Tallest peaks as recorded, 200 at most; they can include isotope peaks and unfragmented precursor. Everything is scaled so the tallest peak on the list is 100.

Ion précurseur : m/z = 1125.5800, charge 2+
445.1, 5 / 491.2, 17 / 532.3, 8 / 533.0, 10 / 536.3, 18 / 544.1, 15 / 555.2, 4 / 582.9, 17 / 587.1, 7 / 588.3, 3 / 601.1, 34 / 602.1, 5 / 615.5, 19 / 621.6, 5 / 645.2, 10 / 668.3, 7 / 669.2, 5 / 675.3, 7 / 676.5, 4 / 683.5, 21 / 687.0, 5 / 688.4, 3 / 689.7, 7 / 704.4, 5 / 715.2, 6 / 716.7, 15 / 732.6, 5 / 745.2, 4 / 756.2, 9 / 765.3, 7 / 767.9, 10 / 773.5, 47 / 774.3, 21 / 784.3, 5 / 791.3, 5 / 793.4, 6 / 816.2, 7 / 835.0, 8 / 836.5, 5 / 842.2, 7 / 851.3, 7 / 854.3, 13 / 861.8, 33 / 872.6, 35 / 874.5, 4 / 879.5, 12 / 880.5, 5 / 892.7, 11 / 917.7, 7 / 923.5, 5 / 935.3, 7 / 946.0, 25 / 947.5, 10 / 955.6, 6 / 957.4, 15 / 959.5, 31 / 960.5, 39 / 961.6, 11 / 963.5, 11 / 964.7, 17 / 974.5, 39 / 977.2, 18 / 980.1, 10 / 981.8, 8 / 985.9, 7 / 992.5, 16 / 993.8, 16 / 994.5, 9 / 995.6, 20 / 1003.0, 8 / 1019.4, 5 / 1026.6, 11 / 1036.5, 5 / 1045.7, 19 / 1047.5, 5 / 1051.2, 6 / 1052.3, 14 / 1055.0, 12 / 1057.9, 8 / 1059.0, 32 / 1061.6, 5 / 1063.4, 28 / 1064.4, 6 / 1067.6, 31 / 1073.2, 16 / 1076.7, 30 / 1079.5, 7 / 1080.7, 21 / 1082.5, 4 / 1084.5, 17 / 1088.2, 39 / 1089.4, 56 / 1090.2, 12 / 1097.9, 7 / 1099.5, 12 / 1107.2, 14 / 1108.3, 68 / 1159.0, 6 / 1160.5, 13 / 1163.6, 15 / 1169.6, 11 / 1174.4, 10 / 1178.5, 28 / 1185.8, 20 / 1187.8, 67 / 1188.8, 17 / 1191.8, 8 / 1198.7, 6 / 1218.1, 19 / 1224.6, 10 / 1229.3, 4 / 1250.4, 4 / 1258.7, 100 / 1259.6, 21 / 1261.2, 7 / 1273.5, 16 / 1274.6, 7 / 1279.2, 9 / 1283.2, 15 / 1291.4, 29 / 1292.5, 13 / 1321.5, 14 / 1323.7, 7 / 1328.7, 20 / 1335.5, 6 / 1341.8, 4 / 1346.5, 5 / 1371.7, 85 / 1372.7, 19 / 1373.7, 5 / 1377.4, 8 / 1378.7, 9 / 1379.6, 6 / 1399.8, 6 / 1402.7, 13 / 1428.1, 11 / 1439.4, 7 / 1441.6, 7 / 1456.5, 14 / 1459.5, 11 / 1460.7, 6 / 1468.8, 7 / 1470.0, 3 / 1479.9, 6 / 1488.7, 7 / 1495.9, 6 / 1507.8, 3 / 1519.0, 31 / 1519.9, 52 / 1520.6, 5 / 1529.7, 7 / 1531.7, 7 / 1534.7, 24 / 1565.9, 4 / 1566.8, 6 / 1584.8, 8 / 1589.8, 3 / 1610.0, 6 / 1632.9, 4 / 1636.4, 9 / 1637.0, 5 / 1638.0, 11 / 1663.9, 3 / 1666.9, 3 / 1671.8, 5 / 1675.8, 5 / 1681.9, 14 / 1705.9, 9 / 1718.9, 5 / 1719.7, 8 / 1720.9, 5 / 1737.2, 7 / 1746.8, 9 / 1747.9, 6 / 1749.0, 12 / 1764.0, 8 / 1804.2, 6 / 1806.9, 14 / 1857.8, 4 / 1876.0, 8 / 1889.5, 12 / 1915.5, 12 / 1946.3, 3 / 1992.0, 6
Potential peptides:
1. SGETEDIFIADLSVGLASGQIK (99%)
Modifications: none | Formula: C98H160N24O36 | Monoisotopic mass: 2249.1427 Da | Mass error: +1.2 ppm | Share of listed intensity explained: 32% | Bonds covered: 12 of 21 | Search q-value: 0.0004 | Organism: Ceratopteris richardii
Peak assignments: 532.3 [y5], 716.7 [y7], 773.5 [y8], 872.6 [y9], 959.5 [y10], 1187.8 [y12], 1258.7 [y13], 1371.7 [y14], 1519.0 [y15], 1746.8 [y17], 1876.0 [y18], 879.5 [b8], 992.5 [b9], 1063.4 [b10], 1178.5 [b11], 1378.7 [b13], 1534.7 [b15], 1718.9 [b17], 601.1 [b6-H2O], 974.5 [b9-H2O], 1160.5 [b11-H2O], 1273.5 [b12-H2O], 704.4 [a7], 602.1 [b6-H2O iso1], 774.3 [y8 iso1], 880.5 [b8 iso1], 1064.4 [b10 iso1], 1188.8 [y12 iso1], 1259.6 [y13 iso1], 1274.6 [b12-H2O iso1], 1372.7 [y14 iso1], 1379.6 [b13 iso1], 1747.9 [y17 iso1]

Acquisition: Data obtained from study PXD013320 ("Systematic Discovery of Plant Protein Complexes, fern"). Species of origin: Ceratopteris richardii. Sample details: run type: fraction series; material: frond extract; extract: native extract, size exclusion chromatography. Digestion was done with trypsin. Mass spectrometer used: Orbitrap Fusion. Fragment m/z values are accurate only to about 0.5.